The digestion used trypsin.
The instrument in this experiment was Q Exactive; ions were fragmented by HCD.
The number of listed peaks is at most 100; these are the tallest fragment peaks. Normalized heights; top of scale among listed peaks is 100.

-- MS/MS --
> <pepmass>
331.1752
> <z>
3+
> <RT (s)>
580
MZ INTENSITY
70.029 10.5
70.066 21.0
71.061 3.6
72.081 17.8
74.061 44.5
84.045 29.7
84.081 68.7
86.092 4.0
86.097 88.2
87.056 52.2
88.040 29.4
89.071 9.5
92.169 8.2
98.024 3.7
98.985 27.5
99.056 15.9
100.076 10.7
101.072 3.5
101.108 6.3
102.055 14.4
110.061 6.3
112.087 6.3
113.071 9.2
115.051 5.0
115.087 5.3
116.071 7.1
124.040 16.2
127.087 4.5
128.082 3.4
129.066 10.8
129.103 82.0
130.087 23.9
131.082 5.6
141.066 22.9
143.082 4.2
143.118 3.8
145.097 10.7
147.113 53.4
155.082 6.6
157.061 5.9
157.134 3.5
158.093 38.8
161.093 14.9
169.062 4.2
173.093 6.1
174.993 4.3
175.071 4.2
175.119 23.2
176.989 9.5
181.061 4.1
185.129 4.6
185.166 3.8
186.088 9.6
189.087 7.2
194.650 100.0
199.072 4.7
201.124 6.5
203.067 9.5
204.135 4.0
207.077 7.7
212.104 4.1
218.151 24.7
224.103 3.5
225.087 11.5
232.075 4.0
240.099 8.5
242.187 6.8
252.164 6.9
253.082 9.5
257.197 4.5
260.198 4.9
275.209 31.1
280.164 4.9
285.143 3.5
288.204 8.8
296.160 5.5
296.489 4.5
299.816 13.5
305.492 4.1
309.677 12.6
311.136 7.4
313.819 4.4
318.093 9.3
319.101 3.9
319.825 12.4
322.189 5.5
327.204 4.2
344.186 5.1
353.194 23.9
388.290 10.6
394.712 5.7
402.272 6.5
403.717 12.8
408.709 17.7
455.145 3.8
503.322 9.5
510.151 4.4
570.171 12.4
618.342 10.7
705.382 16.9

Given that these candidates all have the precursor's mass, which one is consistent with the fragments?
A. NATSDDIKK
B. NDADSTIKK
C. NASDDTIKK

A, peptide NATSDDIKK. Matched b and y ions by option: 13 for A, 5 for B and 7 for C.

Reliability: almost certain
Assignments:
m/z 147.113: y1
m/z 74.061: y1^2
m/z 275.209: y2
m/z 388.290: y3
m/z 194.650: y3^2
m/z 503.322: y4
m/z 252.164: y4^2
m/z 618.342: y5
m/z 309.677: y5^2
m/z 705.382: y6
m/z 353.194: y6^2
m/z 403.717: y7^2
m/z 186.088: b2
m/z 129.103: y1-H2O
m/z 130.087: y1-NH3
m/z 257.197: y2-H2O
m/z 344.186: y6-H2O^2
m/z 394.712: y7-H2O^2
m/z 169.062: b2-NH3
m/z 87.056: a1
m/z 158.093: a2
m/z 145.097: internal AT-CO
m/z 155.082: internal AT-H2O
m/z 161.093: internal TS-CO
m/z 173.093: internal AT
m/z 175.071: internal SD-CO
m/z 189.087: internal TS
m/z 203.067: internal SD
m/z 242.187: internal IK
m/z 318.093: internal SDD
m/z 84.081: immonium K-NH3
m/z 86.097: immonium L/I
m/z 88.040: immonium D
m/z 101.108: immonium K